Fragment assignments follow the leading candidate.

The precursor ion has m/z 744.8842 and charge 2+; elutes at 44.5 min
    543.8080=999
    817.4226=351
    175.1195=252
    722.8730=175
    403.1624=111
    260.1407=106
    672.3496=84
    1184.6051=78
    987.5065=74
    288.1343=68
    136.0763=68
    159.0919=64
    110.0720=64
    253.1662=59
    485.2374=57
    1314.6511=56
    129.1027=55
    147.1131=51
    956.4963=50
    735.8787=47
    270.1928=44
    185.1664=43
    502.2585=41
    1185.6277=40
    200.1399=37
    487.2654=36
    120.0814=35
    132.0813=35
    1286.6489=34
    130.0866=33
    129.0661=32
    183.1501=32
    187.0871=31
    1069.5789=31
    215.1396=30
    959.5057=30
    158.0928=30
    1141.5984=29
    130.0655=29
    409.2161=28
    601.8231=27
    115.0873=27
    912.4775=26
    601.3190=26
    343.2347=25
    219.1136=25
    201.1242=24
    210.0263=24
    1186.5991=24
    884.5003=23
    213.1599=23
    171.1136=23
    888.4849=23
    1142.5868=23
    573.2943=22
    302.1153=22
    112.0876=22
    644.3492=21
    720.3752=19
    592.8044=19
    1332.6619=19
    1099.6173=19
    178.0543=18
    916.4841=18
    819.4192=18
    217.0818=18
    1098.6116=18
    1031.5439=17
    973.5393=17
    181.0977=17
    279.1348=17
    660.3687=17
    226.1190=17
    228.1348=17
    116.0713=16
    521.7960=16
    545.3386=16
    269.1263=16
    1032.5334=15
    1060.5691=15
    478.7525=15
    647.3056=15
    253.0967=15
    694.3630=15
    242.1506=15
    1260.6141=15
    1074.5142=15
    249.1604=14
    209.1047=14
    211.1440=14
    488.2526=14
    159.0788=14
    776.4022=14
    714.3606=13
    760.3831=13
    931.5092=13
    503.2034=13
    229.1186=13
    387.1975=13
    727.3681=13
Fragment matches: 543.8080 y9++, 817.4226 y7, 175.1195 y1, 403.1624 b3, 260.1407 a2, 672.3496 b5, 1184.6051 y10-NH3, 987.5065 b8, 288.1343 b2, 159.0919 imm. W, 485.2374 y4-NH3, 1314.6511 b11, 956.4963 y8-NH3, 735.8787 prec-H2O++, 270.1928 internal IR, 502.2585 y4, 487.2654 y8++, 120.0814 imm. F, 1286.6489 a11, 1069.5789 y9-NH3, 158.0928 y1-NH3, 409.2161 y7++, 601.8231 y10++ iso1, 601.3190 y10++, 219.1136 internal FA, 201.1242 internal DI-CO, 573.2943 y5, 302.1153 internal WD, 112.0876 imm. R-NH3, 644.3492 a5, 720.3752 y6, 592.8044 y10-NH3++, 916.4841 b7, 973.5393 y8, 478.7525 y8-NH3++, 694.3630 y11++, 229.1186 internal DI, 387.1975 y3-H2O
First choice: TWDIRPFAPTER
Probability correct: 99%
Modifications: none
Chemical formula: C68H101N19O19
Theoretical neutral mass: 1487.7521 Da
Mass error: +1.2 ppm
Share of listed intensity explained: 65%
Bond coverage: 9 of 11
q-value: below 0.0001
Observed mass: 1487.754 Da
Order not shown by the fragments: P9-E11

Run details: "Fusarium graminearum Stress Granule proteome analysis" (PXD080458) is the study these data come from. The sample material stems from Fusarium graminearum. Sample conditions: extract: stress granule-enriched fraction. The proteins underwent trypsin digestion. The instrument was Q Exactive.